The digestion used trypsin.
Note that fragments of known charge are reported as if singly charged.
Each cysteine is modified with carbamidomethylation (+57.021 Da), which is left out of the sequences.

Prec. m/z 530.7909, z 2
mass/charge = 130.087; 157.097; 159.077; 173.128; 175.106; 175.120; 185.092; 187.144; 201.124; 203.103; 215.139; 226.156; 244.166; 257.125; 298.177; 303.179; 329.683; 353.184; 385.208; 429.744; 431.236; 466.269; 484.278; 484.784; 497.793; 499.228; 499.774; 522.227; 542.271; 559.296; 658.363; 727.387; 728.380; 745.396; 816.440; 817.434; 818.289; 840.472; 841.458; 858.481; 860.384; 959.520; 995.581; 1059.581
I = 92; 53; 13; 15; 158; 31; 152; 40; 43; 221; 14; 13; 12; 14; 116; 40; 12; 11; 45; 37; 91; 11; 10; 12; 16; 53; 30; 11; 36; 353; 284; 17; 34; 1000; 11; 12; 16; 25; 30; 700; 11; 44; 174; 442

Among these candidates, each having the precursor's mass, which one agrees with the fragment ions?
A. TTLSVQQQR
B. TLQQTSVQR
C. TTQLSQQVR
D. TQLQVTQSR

Answer A: TTLSVQQQR.

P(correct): 99%
Identified fragments: 173.128 LS-CO internal; 175.106 a2; 175.120 y1; 185.092 b2-H2O; 187.144 TL-CO internal; 201.124 LS internal; 203.103 b2; 215.139 TL internal; 257.125 QQ internal; 298.177 b3-H2O; 303.179 y2; 329.683 y5++; 385.208 b4-H2O; 429.744 y7++; 431.236 y3; 484.278 b5-H2O; 542.271 y4-NH3; 559.296 y4; 658.363 y5; 727.387 y6-H2O; 745.396 y6; 840.472 y7-H2O; 841.458 y7-NH3; 858.481 y7; 959.520 y8